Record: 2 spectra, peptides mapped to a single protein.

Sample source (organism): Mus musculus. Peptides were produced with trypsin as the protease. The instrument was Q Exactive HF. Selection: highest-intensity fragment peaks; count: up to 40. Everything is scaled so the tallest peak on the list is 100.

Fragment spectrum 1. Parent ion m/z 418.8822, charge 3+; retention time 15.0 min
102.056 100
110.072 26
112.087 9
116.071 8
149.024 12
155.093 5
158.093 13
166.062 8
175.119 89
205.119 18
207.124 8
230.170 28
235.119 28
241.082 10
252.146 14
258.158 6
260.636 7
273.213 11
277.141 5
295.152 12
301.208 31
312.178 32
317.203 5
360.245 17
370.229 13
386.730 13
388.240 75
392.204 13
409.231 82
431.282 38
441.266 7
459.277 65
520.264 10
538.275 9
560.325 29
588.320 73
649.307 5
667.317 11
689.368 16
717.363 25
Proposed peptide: (tmt)-ASAEEEPHR [0.99]
Annotated peaks: immonium E 102.056; y1 175.119; y3 409.231; b2 388.240; b4 588.320; b3 459.277; a3 431.282; y2 312.178; b1 301.208; a4 560.325; int(PH) 235.119; intact tag 230.170; immonium H 110.072; b5 717.363; y3(2+) 205.119; a2 360.245; a5 689.368; y3-NH3 392.204; b2-H2O 370.229; y1-NH3 158.093; y2-NH3 295.152; a1 273.213; y5 667.317; y4-H2O 520.264; immonium R-NH3 112.087; y4 538.275; int(PH-CO) 207.124; y4-H2O(2+) 260.636; b3-H2O 441.266; y5-H2O 649.307

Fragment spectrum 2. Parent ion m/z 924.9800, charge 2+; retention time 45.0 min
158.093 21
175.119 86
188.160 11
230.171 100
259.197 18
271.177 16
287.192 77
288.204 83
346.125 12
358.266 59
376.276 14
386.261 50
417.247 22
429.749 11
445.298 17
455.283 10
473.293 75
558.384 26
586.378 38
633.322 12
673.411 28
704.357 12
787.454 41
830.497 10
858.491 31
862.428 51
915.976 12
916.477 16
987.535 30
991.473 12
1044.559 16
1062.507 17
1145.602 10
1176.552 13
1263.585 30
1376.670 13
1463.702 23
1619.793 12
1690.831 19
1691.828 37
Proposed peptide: (tmt)-GVSLSNAEGTASEEIR [0.99]
Annotated peaks: intact tag 230.171; y1 175.119; y2 288.204; b1 287.192; b3 473.293; a2 358.266; y8 862.428; b2 386.261; b6 787.454; b4 586.378; b7 858.491; y12 1263.585; b8 987.535; b5 673.411; a4 558.384; y14 1463.702; y3 417.247; y1-NH3 158.093; a1 259.197; a3 445.298; y10 1062.507; y2-NH3 271.177; p-H2O(2+) isotope 916.477; b9 1044.559; y11 1176.552; y13 1376.670; p-H2O(2+) 915.976; int(SEE) 346.125; y9 991.473; y5 633.322; y6 704.357; a7 830.497; b3-H2O 455.283; b10 1145.602

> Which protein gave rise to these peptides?
Dystonin (Dst, Q91ZU6).